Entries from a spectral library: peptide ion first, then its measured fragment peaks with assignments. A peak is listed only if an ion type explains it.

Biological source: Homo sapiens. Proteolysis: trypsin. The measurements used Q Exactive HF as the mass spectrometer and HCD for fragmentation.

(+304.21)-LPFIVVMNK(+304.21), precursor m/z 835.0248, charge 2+
213.160|1 "internal IV"
217.133|3 "internal PF-CO"
245.129|12 "internal PF"
305.215|32 "tag ion"
358.213|13 "internal PFI"
390.304|39 "a1+"
418.299|100 "b1+"
451.321|18 "y1+"
457.282|11 "internal PFIV"
515.353|2 "b2+"
556.351|6 "internal PFIVV"
565.364|17 "y2+"
634.428|4 "a3+"
662.421|14 "b3+"
679.380|1 "y3-NH3+"
687.390|2 "internal PFIVVM"
696.404|24 "y3+"
747.510|3 "a4+"
775.505|13 "b4+"
795.473|19 "y4+"
874.575|10 "b5+"
894.542|13 "y5+"
973.642|9 "b6+"
1007.628|4 "y6+"
1104.686|2 "b7+"
1154.695|1 "y7+"
1218.735|1 "b8+"
1234.728|2 "y8-NH3+"
1251.748|22 "y8+"
Confidence: 99%